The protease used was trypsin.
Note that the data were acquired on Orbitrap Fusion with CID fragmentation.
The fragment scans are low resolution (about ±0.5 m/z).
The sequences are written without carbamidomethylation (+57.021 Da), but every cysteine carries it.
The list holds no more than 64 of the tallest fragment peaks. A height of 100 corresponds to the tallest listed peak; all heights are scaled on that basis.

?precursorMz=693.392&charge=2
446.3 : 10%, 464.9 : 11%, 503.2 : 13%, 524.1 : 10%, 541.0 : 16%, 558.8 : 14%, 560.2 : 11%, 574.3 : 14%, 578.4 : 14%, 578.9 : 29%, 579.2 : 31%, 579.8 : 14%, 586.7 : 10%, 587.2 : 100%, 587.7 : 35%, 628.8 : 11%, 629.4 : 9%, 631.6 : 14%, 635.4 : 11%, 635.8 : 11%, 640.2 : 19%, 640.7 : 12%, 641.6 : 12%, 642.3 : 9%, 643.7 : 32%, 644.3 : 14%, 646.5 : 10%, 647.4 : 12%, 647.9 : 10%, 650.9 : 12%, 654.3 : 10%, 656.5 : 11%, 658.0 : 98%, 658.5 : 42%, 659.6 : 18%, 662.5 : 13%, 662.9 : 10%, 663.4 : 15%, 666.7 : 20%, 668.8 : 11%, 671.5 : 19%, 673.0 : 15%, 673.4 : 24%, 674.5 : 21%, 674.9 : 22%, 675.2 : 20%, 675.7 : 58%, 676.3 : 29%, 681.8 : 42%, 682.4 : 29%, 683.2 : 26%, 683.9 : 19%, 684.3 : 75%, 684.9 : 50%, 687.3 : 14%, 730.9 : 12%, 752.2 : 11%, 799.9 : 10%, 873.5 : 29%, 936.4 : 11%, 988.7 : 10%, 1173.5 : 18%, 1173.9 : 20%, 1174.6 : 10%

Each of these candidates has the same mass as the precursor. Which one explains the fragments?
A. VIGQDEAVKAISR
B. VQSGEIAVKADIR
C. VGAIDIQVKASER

Option A, VIGQDEAVKAISR. Ion types: b and y; matched: 10 for A, 3 for B and 2 for C.

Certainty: 99%
Interpreted peaks:
y4: 446.3
y5: 574.3
y11²⁺: 587.2
b6: 642.3
y12²⁺: 643.7
y6: 673.4
prec-H2O²⁺: 684.3
y8: 873.5
y9: 988.7
y11: 1173.5